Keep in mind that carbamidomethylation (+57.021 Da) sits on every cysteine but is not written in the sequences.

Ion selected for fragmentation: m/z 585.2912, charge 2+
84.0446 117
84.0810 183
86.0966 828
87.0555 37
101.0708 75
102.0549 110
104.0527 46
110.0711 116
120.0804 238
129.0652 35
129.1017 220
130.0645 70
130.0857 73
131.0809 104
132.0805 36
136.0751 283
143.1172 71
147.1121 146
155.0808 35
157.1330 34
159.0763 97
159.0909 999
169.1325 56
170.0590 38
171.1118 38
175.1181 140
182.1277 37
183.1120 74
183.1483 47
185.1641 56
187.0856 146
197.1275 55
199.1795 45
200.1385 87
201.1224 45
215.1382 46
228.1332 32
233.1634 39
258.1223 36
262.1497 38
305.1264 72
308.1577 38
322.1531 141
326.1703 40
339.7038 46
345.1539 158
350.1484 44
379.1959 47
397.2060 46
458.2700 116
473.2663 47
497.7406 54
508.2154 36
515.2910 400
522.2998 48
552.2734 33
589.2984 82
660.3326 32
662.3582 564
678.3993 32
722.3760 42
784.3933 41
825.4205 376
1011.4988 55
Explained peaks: {"immonium W": 159.09, "y6": 662.36, "y5": 515.29, "y7": 825.42, "immonium Y": 136.08, "immonium F": 120.08, "b3": 345.15, "internal WY-CO": 322.15, "y1": 175.12, "y4": 458.27, "a2": 131.08, "b2": 159.08, "internal PV-CO": 169.13, "internal PV": 197.13, "y8": 1011.50, "y8-NH3++": 497.74, "internal WY": 350.15, "y2": 262.15, "internal AW": 258.12, "b4": 508.22, "internal GP": 155.08}
Putative peptide: SAWYFGPVSR - 0.99
PTMs: none
Elemental formula: C56H76N14O14
Calculated mass: 1168.5665 Da
Precursor error: +1.1 ppm
Bond coverage: 7 of 9
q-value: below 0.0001
Stretches of unproven order: S1-A2, P7-V8

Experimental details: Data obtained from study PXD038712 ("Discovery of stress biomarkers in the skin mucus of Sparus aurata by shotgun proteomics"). The sample was sourced from Sparus aurata. Sample conditions: material: skin mucus; treatment: repeated net-handling. Cleaved with trypsin. Measurements were performed with Q Exactive as the instrument.